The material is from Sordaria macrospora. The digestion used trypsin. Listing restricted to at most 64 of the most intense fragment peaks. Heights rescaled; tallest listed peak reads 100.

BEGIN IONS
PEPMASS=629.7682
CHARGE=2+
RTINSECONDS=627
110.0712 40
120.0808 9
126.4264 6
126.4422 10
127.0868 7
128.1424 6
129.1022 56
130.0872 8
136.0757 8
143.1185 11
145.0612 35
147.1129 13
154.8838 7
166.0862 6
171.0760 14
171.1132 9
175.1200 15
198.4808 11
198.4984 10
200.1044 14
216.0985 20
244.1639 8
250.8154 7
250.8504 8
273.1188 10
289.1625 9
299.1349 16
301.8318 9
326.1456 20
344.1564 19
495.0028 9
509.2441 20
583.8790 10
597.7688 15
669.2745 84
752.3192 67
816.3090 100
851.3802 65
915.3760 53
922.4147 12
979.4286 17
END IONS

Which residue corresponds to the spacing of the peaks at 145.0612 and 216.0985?
Between the peaks lies a gap of 71.0373, matching alanine (A), for which the residue mass is 71.0371.

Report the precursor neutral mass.
Multiplying (m/z − 1.00728) by 2 gives a neutral mass of 1257.522 Da.

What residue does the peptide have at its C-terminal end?
Arginine [R].

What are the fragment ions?
175.1200  y1 +R
289.1625  y2 +N
509.2441  y4 +GY
669.2745  y5 +C[Carbamidomethyl]
816.3090  y6 +M[Oxidation]
915.3760  y7 +V
145.0612  b2 +SG
216.0985  b3 +A
273.1188  b4 +G
344.1564  b5 +A
752.3192  y6-CH4SO
851.3802  y7-CH4SO
922.4147  y8-CH4SO
326.1456  b5-H2O
597.7688  parent-CH4SO²⁺
143.1185  int AV-CO
171.1132  int AV
200.1044  int AGA
136.0757  imm Y

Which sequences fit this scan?
1) SGAGAVM[Oxidation]C[Carbamidomethyl]GYNR 99%

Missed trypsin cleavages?
No site was missed.

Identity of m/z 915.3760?
The annotation at m/z 915.3760 is y7, which stands for the last 7 residues (VMCGYNR), charge 1+.

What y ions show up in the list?
y1, y2, y4, y5, y6 and y7.